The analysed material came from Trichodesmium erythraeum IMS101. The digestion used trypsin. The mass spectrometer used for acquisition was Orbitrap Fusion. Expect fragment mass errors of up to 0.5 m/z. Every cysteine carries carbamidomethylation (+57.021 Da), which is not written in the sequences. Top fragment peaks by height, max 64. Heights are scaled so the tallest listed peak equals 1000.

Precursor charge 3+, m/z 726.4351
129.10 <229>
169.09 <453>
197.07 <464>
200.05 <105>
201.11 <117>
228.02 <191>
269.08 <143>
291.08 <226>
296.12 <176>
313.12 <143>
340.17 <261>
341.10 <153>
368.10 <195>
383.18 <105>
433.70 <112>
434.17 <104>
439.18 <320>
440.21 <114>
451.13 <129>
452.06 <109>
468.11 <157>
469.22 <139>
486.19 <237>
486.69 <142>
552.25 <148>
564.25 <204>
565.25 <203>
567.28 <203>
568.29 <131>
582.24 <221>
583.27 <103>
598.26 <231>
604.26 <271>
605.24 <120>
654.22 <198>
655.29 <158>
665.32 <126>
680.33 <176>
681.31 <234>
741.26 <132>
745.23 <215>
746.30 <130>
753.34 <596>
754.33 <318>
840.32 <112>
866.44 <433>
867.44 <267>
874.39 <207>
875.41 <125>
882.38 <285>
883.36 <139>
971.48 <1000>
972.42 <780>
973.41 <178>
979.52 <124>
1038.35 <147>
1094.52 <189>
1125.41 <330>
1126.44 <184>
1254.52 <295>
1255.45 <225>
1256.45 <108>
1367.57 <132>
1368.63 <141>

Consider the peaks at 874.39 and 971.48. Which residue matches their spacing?
Difference 97.09, in line with proline (P) (residue mass 97.05).

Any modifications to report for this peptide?
Negative.

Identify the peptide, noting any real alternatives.
SVKPIEVILNLPGNVTLVSGK (high, 99%)

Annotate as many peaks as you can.
129.10 [y1-H2O]; 169.09 [b2-H2O]; 291.08 [y3]; 433.70 [b8²⁺]; 486.69 [y10²⁺]; 604.26 [y6]; 605.24 [y6 M+1]; 654.22 [b6]; 681.31 [b13²⁺]; 753.34 [b7]; 754.33 [b7 M+1]; 866.44 [b8]; 867.44 [b8 M+1]; 874.39 [y9]; 875.41 [y9 M+1]; 971.48 [y10]; 972.42 [y10 M+1]; 979.52 [b9]

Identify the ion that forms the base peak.
The annotation at m/z 971.48 is y10, which stands for the last 10 residues (PGNVTLVSGK), charge 1+.